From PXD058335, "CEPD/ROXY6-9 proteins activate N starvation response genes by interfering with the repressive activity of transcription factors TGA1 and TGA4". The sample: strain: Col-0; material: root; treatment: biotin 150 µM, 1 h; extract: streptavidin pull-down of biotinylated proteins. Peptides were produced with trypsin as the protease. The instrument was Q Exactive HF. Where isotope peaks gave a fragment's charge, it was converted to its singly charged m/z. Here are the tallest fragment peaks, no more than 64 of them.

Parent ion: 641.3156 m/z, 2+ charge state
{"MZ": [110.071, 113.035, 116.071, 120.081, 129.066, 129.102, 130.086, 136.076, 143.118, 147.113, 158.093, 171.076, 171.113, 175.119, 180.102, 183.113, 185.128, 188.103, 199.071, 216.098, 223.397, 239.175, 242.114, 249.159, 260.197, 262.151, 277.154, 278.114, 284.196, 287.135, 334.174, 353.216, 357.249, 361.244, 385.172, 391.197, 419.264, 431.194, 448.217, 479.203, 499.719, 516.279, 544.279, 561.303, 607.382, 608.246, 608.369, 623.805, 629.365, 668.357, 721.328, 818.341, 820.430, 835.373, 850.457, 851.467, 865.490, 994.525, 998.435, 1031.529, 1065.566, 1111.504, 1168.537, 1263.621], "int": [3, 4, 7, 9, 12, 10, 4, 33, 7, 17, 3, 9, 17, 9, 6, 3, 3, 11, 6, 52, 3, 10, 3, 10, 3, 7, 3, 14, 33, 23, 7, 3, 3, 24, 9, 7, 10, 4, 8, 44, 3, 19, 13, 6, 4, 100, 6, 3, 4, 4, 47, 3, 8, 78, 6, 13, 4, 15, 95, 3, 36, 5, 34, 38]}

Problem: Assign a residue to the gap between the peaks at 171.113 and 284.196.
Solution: Between the peaks lies a gap of 113.083, matching leucine or isoleucine (L/I), for which the residue mass is 113.084.

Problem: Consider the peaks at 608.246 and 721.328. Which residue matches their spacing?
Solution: Gap of 113.082 observed, consistent with residue mass 113.084 for leucine or isoleucine (L/I).

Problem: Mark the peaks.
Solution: imm(Y) at 136.076; a2 at 143.118; y1-NH3 at 158.093; b2 at 171.113; y1 at 175.119; internal IY-CO at 249.159; y2 at 262.151; internal IY at 277.154; internal YN at 278.114; b3 at 284.196; internal GIY at 334.174; internal IYN at 391.197; internal GIYN at 448.217; y4 at 479.203; y8²⁺ at 499.719; b5-NH3 at 544.279; b5 at 561.303; y5 at 608.246; y6 at 721.328; y7-NH3 at 818.341; y7 at 835.373; y8 at 998.435; y10 at 1168.537

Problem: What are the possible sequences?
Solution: IGIYNIEGC(cam)SR [99%]